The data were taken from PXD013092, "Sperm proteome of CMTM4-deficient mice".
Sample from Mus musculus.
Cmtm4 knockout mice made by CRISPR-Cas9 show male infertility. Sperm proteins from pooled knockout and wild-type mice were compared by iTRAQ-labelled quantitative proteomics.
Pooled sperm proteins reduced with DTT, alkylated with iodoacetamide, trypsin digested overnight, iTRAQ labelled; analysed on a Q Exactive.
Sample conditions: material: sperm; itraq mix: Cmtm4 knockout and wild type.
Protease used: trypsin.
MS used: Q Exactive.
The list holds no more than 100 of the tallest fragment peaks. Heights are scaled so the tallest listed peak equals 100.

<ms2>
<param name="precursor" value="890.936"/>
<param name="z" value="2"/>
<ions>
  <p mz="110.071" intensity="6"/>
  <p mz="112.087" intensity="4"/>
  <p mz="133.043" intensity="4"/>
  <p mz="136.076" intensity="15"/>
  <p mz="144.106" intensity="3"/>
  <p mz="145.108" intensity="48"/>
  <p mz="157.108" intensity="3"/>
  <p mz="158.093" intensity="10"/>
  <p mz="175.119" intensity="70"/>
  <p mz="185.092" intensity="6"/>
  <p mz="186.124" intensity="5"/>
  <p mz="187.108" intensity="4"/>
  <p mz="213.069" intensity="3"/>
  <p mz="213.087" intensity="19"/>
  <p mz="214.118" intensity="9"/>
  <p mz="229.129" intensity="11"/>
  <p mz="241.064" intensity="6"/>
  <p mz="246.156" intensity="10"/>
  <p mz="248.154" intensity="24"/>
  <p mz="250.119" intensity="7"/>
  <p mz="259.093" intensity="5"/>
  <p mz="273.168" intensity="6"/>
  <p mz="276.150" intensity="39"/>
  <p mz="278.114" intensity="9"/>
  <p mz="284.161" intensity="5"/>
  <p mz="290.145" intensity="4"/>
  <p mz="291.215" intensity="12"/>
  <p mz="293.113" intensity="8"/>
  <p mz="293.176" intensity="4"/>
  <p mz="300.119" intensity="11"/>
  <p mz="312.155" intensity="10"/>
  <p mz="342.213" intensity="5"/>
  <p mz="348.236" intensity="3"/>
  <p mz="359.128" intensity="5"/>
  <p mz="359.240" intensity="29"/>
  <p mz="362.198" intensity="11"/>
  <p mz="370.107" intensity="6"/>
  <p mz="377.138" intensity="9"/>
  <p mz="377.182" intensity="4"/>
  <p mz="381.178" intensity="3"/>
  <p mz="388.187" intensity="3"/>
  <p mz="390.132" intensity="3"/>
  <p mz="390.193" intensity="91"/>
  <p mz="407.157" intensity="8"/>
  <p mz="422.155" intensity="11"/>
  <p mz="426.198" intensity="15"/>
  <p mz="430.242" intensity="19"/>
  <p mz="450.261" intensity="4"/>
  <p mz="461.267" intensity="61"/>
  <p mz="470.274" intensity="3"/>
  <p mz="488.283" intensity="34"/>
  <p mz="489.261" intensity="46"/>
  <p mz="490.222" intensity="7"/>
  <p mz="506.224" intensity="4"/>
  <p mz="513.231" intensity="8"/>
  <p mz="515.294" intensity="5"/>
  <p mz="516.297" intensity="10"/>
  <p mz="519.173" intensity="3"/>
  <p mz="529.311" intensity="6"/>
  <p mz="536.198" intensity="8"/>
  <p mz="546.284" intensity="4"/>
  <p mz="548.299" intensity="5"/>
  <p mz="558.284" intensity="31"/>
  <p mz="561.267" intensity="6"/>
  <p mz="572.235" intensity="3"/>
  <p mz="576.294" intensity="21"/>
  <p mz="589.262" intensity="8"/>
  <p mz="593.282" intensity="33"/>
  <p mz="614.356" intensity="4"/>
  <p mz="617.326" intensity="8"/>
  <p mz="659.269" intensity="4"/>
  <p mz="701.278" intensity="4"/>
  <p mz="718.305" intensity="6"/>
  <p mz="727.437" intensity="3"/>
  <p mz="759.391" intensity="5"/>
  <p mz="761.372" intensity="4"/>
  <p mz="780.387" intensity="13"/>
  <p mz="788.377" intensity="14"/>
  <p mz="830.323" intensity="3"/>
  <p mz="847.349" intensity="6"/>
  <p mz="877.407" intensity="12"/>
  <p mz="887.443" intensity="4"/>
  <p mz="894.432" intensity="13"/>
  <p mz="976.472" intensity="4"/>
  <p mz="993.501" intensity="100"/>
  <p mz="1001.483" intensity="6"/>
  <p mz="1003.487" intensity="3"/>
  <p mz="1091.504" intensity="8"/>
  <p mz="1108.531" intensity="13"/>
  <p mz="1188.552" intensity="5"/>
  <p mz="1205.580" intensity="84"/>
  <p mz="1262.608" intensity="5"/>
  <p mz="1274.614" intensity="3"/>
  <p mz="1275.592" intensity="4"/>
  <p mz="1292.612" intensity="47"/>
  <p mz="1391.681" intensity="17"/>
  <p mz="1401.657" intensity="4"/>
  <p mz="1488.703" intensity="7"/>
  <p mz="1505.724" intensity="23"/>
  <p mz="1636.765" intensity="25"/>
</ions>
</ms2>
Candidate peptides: {"[iTRAQ4plex]-MNVSPDVNYEELAR": "99%"}
Mods: an iTRAQ 4-plex tag on the N-terminus
Calculated mass: 1779.8583 Da
Share of listed intensity explained: 81%
Protein: 26S proteasome regulatory subunit 6A (Psmc3, O88685)
Residues: 376-389
Species: Mus musculus
Order not fixed by the main ion series: none
Peak labels: 993.501 is y8; 390.193 is b2; 1205.580 is y10; 175.119 is y1; 461.267 is a3; 145.108 is tag ion; 1292.612 is y11; 489.261 is b3; 276.150 is b1; 488.283 is y4; 558.284 is b4-H2O; 359.240 is y3; 248.154 is a1; 1505.724 is y13; 576.294 is b4; 213.087 is internal PD; 1391.681 is y12; 426.198 is internal PDVN; 136.076 is immonium Y; 788.377 is b6; 894.432 is y7; 780.387 is y6; 1108.531 is y9; 877.407 is y7-NH3; 229.129 is y2-NH3; 362.198 is a2; 300.119 is internal SPD; 422.155 is internal YEE; 158.093 is y1-NH3; 246.156 is y2; 312.155 is internal PDV; 214.118 is internal NV; 278.114 is internal NY; 589.262 is internal PDVNY; 1091.504 is y9-NH3; 407.157 is internal NYE; 617.326 is y5; 536.198 is internal NYEE; 293.113 is internal YE; 250.119 is internal NY-CO; 1488.703 is y13-NH3; 185.092 is internal SP; 718.305 is internal PDVNYE; 1001.483 is b8; 342.213 is y3-NH3; 259.093 is internal EE; 186.124 is internal NV-CO; 284.161 is internal VSP; 1188.552 is y10-NH3; 548.299 is a4; 112.087 is immonium R-NH3; 377.182 is internal VNY; 187.108 is internal VS; 1275.592 is b10-H2O; 887.443 is b7; 506.224 is internal VNYE; 976.472 is y8-NH3; 157.108 is y1-H2O; 470.274 is y4-H2O